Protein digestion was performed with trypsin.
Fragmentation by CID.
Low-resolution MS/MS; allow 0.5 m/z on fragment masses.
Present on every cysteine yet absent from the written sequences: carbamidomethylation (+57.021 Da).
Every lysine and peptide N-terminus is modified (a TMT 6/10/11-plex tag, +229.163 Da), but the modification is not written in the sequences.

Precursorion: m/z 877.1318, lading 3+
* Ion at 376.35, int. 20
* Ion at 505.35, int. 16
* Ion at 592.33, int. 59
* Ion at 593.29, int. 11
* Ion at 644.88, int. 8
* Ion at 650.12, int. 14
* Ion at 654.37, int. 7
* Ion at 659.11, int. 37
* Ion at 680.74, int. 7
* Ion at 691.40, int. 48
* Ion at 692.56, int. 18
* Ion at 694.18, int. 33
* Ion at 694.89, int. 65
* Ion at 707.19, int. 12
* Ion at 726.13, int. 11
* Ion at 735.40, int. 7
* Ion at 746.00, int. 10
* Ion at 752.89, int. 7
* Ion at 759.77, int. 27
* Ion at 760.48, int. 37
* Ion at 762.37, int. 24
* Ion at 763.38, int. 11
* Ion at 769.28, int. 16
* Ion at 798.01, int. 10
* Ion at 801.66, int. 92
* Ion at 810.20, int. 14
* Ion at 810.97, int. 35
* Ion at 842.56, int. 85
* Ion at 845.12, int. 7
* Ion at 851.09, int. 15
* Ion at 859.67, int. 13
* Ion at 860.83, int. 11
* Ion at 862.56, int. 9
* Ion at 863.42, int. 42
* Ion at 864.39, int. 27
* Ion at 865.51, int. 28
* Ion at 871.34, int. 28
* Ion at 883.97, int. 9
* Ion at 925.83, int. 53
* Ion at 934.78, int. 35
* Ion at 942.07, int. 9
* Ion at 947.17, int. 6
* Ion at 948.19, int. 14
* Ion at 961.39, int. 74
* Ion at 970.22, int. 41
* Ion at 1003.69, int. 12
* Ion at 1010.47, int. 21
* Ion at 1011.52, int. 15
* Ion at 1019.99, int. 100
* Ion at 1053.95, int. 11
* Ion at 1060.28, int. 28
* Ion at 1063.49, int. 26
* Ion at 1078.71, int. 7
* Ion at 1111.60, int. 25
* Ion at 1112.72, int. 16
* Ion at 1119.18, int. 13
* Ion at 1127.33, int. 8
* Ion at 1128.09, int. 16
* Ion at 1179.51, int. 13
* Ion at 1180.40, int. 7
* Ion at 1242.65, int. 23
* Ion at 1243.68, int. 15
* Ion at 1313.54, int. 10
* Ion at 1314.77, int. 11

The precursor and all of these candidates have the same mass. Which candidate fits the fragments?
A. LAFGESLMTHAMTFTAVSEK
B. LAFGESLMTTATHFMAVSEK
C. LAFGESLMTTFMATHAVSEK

LAFGESLMTHAMTFTAVSEK, listed as A.

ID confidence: very strong
Assignments:
376.35 → y(1)
505.35 → y(2)
592.33 → y(3)
593.29 → y(3) iso1
659.11 → b(10)++
691.40 → y(4)
692.56 → y(4) iso1
694.18 → b(11)++
726.13 → y(11)++
759.77 → b(12)++
762.37 → y(5)
763.38 → y(5) iso1
863.42 → y(6)
864.39 → y(6) iso1
871.34 → parent-H2O+++
883.97 → b(14)++
934.78 → b(15)++
942.07 → y(15)++
970.22 → b(16)++
1010.47 → y(7)
1011.52 → y(7) iso1
1019.99 → b(17)++
1063.49 → b(18)++
1078.71 → b(8)
1111.60 → y(8)
1112.72 → y(8) iso1
1179.51 → b(9)
1180.40 → b(9) iso1
1242.65 → y(9)
1243.68 → y(9) iso1
1313.54 → y(10)